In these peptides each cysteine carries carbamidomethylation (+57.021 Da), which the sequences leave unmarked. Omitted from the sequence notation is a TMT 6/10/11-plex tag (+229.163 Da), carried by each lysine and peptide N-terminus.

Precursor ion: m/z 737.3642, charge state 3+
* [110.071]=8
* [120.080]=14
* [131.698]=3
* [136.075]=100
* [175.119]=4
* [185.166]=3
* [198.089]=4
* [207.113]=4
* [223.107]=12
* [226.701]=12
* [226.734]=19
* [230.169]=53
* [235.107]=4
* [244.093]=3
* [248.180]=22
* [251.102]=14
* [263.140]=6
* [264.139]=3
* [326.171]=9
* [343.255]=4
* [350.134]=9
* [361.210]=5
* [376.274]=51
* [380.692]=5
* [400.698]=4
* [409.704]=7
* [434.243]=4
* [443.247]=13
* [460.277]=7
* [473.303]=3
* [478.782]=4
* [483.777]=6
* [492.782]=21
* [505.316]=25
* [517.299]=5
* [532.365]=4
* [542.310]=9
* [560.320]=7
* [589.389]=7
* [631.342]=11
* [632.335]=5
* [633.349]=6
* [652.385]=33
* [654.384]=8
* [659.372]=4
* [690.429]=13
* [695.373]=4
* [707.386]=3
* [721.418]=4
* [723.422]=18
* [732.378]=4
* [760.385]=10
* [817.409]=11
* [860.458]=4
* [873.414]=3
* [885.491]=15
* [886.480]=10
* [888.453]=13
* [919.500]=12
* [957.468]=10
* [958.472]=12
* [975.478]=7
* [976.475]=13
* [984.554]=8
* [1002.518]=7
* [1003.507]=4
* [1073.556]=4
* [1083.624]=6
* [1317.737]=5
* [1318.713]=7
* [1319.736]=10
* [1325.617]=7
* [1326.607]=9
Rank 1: MVGNEGASYADYAFEK
Conf.: 99%
Chemical formula: C93[13C]8H150N20[15N]2O31S
Calculated mass: 2209.0767 Da
Explained intensity: 53%
Backbone bonds with an ion: 12 of 15
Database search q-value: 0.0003
Measured neutral mass: 2209.071 Da
Residues whose order the peaks leave open: A7-S8, Y9-D11
What each peak is: 136.08 [Imm-Y] | 230.17 [cleaved tag] | 376.27 [y1] | 652.39 [y3] | 505.32 [y2] | 723.42 [y4] | 120.08 [Imm-F] | 251.10 [internal SY] | 223.11 [internal SY-CO] | 817.41 [b6] | 631.34 [b4] | 886.48 [y5] | 957.47 [b8-H2O] | 760.39 [b5] | 350.13 [internal YAD] | 460.28 [b2] | 975.48 [b8] | 361.21 [b1] | 632.34 [b4 isotope] | 517.30 [b3] | 207.11 [internal YA-CO] | 235.11 [internal YA] | 244.09 [internal NE]

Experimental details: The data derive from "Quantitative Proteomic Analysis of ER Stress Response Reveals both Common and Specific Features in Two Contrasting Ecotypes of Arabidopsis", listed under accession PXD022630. The sample is from Arabidopsis thaliana. Sample details: material: whole seedlings. enzyme=trypsin. The fragmentation method was HCD, and the measurements were made on Q Exactive.